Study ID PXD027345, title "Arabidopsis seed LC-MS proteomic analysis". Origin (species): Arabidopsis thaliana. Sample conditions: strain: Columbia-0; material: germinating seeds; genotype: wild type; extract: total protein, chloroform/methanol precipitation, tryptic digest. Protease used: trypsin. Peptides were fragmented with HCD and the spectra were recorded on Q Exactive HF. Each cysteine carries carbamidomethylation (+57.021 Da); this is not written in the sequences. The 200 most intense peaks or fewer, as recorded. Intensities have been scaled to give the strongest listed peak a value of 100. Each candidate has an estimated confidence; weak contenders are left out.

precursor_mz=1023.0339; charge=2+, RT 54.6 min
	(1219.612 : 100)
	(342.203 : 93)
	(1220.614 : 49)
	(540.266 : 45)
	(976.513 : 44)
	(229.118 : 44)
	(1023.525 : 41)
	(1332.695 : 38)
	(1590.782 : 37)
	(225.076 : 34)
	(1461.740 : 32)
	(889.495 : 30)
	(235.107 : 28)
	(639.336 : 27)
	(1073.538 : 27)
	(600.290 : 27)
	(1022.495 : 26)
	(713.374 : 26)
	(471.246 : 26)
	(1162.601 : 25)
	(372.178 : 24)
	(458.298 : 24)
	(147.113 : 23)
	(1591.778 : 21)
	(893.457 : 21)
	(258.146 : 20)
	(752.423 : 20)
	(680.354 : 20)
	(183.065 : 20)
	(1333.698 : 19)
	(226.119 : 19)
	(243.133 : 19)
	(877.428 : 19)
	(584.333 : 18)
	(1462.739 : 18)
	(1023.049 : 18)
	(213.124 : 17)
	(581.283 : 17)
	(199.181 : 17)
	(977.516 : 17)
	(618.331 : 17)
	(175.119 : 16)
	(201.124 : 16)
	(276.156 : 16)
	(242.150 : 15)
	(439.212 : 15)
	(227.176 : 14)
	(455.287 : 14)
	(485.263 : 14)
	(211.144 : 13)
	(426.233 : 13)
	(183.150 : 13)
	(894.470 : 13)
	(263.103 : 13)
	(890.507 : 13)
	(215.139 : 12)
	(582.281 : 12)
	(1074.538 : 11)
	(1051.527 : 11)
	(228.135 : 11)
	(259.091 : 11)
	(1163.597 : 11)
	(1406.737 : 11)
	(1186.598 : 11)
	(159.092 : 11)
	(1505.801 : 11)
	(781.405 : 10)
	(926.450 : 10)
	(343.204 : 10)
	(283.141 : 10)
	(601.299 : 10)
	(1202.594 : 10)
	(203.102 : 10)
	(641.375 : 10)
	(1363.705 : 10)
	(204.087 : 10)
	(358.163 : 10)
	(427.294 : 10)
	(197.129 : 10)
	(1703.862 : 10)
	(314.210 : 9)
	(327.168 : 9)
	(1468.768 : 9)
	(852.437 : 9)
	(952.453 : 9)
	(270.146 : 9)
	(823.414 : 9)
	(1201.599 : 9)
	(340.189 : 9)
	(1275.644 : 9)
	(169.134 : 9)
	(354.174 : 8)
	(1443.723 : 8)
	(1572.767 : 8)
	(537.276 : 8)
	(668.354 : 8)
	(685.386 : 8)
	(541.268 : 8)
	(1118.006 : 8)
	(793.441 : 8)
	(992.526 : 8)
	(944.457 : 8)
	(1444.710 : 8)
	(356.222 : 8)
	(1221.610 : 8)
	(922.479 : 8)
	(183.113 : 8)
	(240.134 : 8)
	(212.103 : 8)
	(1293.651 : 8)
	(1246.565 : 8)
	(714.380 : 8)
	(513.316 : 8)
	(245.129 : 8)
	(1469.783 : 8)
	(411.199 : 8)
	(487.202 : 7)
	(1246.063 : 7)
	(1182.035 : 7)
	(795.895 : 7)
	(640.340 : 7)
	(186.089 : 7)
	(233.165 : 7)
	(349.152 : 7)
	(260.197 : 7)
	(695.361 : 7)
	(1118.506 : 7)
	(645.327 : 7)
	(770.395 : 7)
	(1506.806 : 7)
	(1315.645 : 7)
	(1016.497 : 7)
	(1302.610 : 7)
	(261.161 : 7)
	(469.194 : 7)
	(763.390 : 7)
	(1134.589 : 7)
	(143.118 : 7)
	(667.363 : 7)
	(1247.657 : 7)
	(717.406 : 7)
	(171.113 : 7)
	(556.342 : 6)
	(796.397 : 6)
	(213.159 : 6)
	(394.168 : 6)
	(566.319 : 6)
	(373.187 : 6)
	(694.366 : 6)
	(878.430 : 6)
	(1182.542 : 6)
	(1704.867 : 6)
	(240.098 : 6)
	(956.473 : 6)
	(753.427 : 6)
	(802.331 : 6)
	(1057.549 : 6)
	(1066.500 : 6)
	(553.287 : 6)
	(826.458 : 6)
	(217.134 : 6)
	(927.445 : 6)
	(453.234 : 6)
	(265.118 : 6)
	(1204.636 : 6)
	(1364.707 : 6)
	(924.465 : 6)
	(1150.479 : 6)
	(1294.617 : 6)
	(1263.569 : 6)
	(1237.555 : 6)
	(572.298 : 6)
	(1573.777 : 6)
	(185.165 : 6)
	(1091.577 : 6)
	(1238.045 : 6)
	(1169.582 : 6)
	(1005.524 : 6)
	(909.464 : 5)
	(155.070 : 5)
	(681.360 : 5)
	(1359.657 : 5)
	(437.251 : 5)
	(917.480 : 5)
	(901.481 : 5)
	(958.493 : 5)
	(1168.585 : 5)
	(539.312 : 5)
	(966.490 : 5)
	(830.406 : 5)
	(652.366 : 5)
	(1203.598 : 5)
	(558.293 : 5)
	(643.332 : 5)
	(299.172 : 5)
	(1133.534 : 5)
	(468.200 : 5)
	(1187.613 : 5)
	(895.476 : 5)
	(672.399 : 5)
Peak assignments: 147.113: y1+, 276.156: y2+, 540.266: y4+, 639.336: y5+, 752.423: y6+, 976.513: y8+, 1162.601: y9+, 1219.612: y10+, 1332.695: y11+, 1461.740: y12+, 1590.782: y13+, 795.895: y13++, 1703.862: y14+, 852.437: y14++, 966.490: y16++, 229.118: b2+, 342.203: b3+, 455.287: b4+, 584.333: b5+, 713.374: b6+, 826.458: b7+, 1293.651: b11+, 1406.737: b12+, 1505.801: b13+, 258.146: y2-H2O+, 958.493: y8-H2O+, 1201.599: y10-H2O+, 1202.594: y10-NH3+, 1443.723: y12-H2O+, 1572.767: y13-H2O+, 566.319: b5-H2O+, 695.361: b6-H2O+, 1275.644: b11-H2O+, 201.124: a2+, 314.210: a3+, 427.294: a4+, 143.118: IG-CO internal, 171.113: IG internal, 185.165: LV-CO internal, 199.181: LL-CO internal, 213.159: LV internal, 215.139: LE-CO internal, 227.176: LL internal, 243.133: LE internal, 259.091: EE internal, 265.118: TY internal, 372.178: LEE internal, 437.251: SHLV internal, 468.200: GWSH internal, 471.246: DLLE internal, 485.263: LLEE internal, 159.092: imm W, 343.204: b3+ iso1, 541.268: y4+ iso1, 640.340: y5+ iso1, 714.380: b6+ iso1, 753.427: y6+ iso1, 796.397: y13++ iso1, 977.516: y8+ iso1, 1163.597: y9+ iso1, 1203.598: y10-NH3+ iso1, 1220.614: y10+ iso1, 1221.610: y10+ iso2, 1333.698: y11+ iso1, 1462.739: y12+ iso1, 1506.806: b13+ iso1, 1573.777: y13-H2O+ iso1, 1591.778: y13+ iso1, 1704.867: y14+ iso1
Interpretation: LDLLEEIGWSHLVTYEK
Confidence in the match: high
Mods: none | Bond coverage: 14 of 16 | Measured neutral mass: 2044.053 Da | Order taken from the database: S10-H11, T14-Y15